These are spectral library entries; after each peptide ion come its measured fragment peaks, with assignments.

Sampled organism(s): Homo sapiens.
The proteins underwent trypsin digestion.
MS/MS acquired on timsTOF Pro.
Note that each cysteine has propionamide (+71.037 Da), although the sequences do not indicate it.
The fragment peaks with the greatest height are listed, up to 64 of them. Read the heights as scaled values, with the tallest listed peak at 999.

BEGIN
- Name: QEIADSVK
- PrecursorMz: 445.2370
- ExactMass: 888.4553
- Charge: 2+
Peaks
240.097 = 67 b2-H2O+,
240.111 = 54,
246.182 = 54 y2+,
254.117 = 66,
256.126 = 133,
274.107 = 112,
300.158 = 82 internal IAD,
300.168 = 88,
310.154 = 81,
310.198 = 56,
320.158 = 66,
322.188 = 78,
325.189 = 91,
325.201 = 71,
326.180 = 91,
327.167 = 69,
333.214 = 81 y3+,
343.121 = 59,
353.178 = 66,
358.164 = 71,
367.198 = 80,
372.191 = 55,
373.168 = 77,
383.198 = 52,
385.221 = 130,
393.263 = 62,
424.216 = 104,
426.233 = 60,
430.229 = 106 y4-H2O+,
436.229 = 319 precursor-H2O++,
441.243 = 56,
448.242 = 461 y4+,
450.213 = 60,
470.317 = 65,
485.291 = 55,
498.226 = 61,
498.240 = 69,
498.304 = 60,
501.269 = 76 y5-H2O+,
510.309 = 54,
515.321 = 61,
519.279 = 999 y5+,
539.252 = 430 b5-H2O+,
548.285 = 54,
556.338 = 53,
557.336 = 73,
557.351 = 67,
559.286 = 64,
585.337 = 53,
598.276 = 54,
608.266 = 162,
613.319 = 73,
614.351 = 158 y6-H2O+,
617.265 = 60,
617.382 = 57,
621.270 = 53,
626.276 = 287 b6-H2O+,
632.360 = 483 y6+,
633.372 = 178,
639.352 = 61,
682.360 = 58,
725.350 = 53 b7-H2O+,
758.485 = 55,
761.410 = 195 y7+
END
Estimated confidence: 99%

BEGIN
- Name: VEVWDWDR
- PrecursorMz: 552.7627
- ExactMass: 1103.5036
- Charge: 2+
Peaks
223.147 = 29,
229.120 = 99 b2+,
240.096 = 31,
258.150 = 32,
258.160 = 55 internal VW-CO,
261.121 = 31,
282.111 = 31,
286.157 = 47 internal VW,
301.194 = 40,
302.114 = 42 internal WD,
305.161 = 39,
331.679 = 36,
346.144 = 29,
366.674 = 53,
371.658 = 42,
392.160 = 32,
417.259 = 38,
434.755 = 34,
435.270 = 29,
438.697 = 29 y6++,
456.290 = 29,
459.199 = 42 y3-NH3+,
460.291 = 33,
464.252 = 30,
469.245 = 37,
470.174 = 30,
476.227 = 413 y3+,
487.163 = 29,
489.281 = 48,
490.262 = 30,
495.290 = 31,
496.249 = 38 b4-H2O+,
512.281 = 31,
514.273 = 45 b4+,
535.289 = 31,
543.240 = 30,
545.598 = 32,
548.300 = 30,
549.980 = 33,
557.236 = 30,
560.272 = 33,
574.221 = 33 y4-NH3+,
584.327 = 51,
591.252 = 748 y4+,
603.374 = 38,
630.246 = 41,
631.248 = 46,
647.271 = 52,
661.416 = 31,
733.408 = 74,
760.300 = 38 y5-NH3+,
761.316 = 45,
777.334 = 999 y5+,
779.404 = 43,
784.458 = 30,
789.498 = 37,
859.530 = 61,
876.398 = 733 y6+,
893.462 = 50,
987.438 = 35 y7-H2O+,
988.424 = 35 y7-NH3+,
990.529 = 47,
1005.440 = 227 y7+,
1007.454 = 48
END
Estimated confidence: 99%

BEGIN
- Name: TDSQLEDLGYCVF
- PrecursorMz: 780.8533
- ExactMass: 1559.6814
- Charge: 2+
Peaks
290.115 = 253,
338.112 = 160,
389.182 = 426,
395.139 = 491 internal GYC,
414.165 = 314 b4-H2O+,
423.188 = 209,
428.290 = 239,
432.174 = 272 b4+,
439.203 = 835 y3+,
449.204 = 178 internal DLGY,
517.257 = 198,
518.221 = 200,
518.243 = 168,
533.236 = 252,
545.257 = 999 b5+,
555.247 = 272,
556.214 = 170,
564.273 = 195,
573.249 = 225,
578.244 = 210,
587.267 = 160,
592.811 = 224,
596.759 = 186,
597.280 = 202,
600.281 = 232,
607.292 = 266,
617.286 = 173,
647.265 = 222,
648.259 = 208,
652.267 = 186,
656.293 = 426 b6-H2O+,
657.286 = 312,
669.279 = 167,
674.296 = 930 b6+,
691.342 = 173,
706.348 = 176,
722.314 = 356,
745.437 = 201,
760.347 = 221,
771.308 = 534 b7-H2O+,
773.361 = 258,
789.322 = 904 b7+,
791.329 = 266,
867.377 = 272,
874.409 = 228 a8+,
884.393 = 473 b8-H2O+,
902.408 = 663 b8+,
903.411 = 911,
924.383 = 213,
928.416 = 176,
941.422 = 304 b9-H2O+,
942.414 = 348 b9-NH3+,
957.581 = 253,
959.431 = 811 b9+,
989.545 = 257,
1092.835 = 306,
1093.171 = 567,
1093.506 = 320,
1093.835 = 849,
1102.608 = 176,
1122.494 = 787 b10+,
1124.500 = 286,
1191.511 = 864,
1345.696 = 230
END
Estimated confidence: 99%